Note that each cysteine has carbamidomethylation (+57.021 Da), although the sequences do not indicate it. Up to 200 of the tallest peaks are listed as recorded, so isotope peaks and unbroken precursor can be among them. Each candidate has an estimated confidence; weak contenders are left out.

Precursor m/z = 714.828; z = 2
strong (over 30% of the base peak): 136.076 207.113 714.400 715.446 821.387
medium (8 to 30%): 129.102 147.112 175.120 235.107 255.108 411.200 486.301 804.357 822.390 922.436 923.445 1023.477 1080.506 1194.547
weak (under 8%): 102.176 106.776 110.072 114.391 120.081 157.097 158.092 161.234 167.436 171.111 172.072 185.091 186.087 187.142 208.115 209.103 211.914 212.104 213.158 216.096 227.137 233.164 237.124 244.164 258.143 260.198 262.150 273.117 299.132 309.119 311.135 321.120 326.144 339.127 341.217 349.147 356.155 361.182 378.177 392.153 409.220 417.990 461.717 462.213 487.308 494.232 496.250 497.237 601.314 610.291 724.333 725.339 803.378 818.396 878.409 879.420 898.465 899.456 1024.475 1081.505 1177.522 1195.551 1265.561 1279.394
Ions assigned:
- y1 +R, 175.120
- y2 +S, 262.150
- y3 +F, 409.220
- y4 +S, 496.250
- y5 +N, 610.291
- y6 +N, 724.333
- y7 +P, 821.387
- y7(2+), 411.200
- y8 +T, 922.436
- y8(2+), 461.717
- y9 +T, 1023.477
- y10 +G, 1080.506
- y11 +N, 1194.547
- b2 +YA, 235.107
- b3 +N, 349.147
- y1-NH3, 158.092
- y7-H2O, 803.378
- y7-NH3, 804.357
- y11-NH3, 1177.522
- a2, 207.113
- int NG, 172.072
- int AN, 186.087
- int PN, 212.104
- int NGT-H2O, 255.108
- int NGT, 273.117
- int PNN, 326.144
- immonium F, 120.081
- immonium Y, 136.076
- a2 13C, 208.115
- y6 13C, 725.339
- y7 13C, 822.390
- y8 13C, 923.445
- y9 13C, 1024.475
- y10 13C, 1081.505
- y11 13C, 1195.551
Likeliest peptide: YANGTTPNNSFSR
Confidence in the match: 0.99
Mods: none
Formula: C60H89N19O22
Matched intensity: 64%
Cleavages seen: 11 of 12
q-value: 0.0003
Stretches of unproven order: Y1-A2

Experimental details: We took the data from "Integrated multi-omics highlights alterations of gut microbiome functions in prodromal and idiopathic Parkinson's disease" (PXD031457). Experimental condition: organism: human gut metagenome; material: feces. The peptides result from digestion with trypsin. Run on Q Exactive HF.